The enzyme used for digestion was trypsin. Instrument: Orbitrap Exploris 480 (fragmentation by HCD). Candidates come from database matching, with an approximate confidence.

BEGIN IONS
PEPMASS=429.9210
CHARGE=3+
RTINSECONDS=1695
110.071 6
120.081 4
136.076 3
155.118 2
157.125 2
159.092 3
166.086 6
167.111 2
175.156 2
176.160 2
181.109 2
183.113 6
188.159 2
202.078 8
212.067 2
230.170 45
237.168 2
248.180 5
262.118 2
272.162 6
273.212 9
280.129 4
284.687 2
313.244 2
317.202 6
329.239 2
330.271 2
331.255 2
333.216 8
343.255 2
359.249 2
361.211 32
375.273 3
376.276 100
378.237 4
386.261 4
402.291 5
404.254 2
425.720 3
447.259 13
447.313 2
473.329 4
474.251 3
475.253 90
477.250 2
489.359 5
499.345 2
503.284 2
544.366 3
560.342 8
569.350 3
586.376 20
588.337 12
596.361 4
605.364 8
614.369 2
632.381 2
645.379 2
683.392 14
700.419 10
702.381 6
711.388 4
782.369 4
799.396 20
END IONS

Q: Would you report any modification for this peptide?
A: Affirmative: a TMT 6/10/11-plex tag on the N-terminus, dehydration on D5 and a TMT 6/10/11-plex tag on K7.

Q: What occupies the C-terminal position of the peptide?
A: Lysine, symbol K.

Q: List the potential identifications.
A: [TMT6plex]-MNLND[Dehydrated]LK[TMT6plex]
Reliability: 0.90

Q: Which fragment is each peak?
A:
| m/z | ion |
|---|---|
| 212.067 | int(ND[Dehydrated]) |
| 230.170 | whole tag |
| 284.687 | y3-H2O(2+) |
| 333.216 | a1 |
| 359.249 | y1-NH3 |
| 361.211 | b1 |
| 376.276 | y1 |
| 447.259 | a2 |
| 475.253 | b2 |
| 489.359 | y2 |
| 560.342 | a3 |
| 569.350 | y3-NH3 |
| 586.376 | y3 |
| 588.337 | b3 |
| 683.392 | y4-NH3 |
| 700.419 | y4 |
| 702.381 | b4 |
| 782.369 | b5-NH3 |
| 799.396 | b5 |

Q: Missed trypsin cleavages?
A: Missed cleavages: none.

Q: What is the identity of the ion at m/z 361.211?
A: m/z 361.211 is identified as b1, representing the first residue (M), charge 1+.

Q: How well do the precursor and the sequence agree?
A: Against the calculated m/z of 429.9214, the error is -0.8 ppm.